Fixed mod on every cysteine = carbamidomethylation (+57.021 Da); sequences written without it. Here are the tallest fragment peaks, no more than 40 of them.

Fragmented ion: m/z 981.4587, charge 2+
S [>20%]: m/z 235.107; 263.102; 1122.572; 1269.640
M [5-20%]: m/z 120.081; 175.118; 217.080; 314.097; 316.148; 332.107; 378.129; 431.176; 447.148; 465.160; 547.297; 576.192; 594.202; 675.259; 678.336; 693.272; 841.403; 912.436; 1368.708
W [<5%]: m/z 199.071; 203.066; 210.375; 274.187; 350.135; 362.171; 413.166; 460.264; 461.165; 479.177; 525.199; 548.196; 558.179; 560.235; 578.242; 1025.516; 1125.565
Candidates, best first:
1) DFDSEVFPIAYMSWVR, confident
PTMs: none
Molecular formula: C92H128N20O26S
Calculated monoisotopic mass: 1960.9029 Da
Mass error: -0.0 ppm
Bond coverage: 14 of 15
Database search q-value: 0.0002
Protein's organism: Mus musculus
Precursor neutral mass: 1960.903 Da
Residues whose order the peaks leave open: D1-F2
Matched peaks: y1 +R 175.118, y2 +V 274.187, y3 +W 460.264, y4 +S 547.297, y5 +M 678.336, y6 +Y 841.403, y7 +A 912.436, y8 +I 1025.516, y9 +P 1122.572, y10 +F 1269.640, y11 +V 1368.708, b2 +DF 263.102, b3 +D 378.129, b4 +S 465.160, b5 +E 594.202, b6 +V 693.272, b4-18 447.148, b5-18 576.192, b6-18 675.259, a2 235.107, a3 350.135, int. SE-18 199.071, int. DS 203.066, int. SE 217.080, int. DSE-18 314.097, int. SEV 316.148, int. DSE 332.107, int. DSEV 431.176, int. FDSE 479.177, imm(F) 120.081

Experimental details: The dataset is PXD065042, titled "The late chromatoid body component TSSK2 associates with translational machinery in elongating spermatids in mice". Sampled organism(s): Mus musculus. Sample conditions: strain: C57BL/6; material: testis lysate; treatment: anti-TSSK2 immunoprecipitation; extract: co-immunoprecipitation on Protein G beads. The proteins underwent trypsin digestion. Mass spectrometer Q Exactive HF, fragmentation HCD.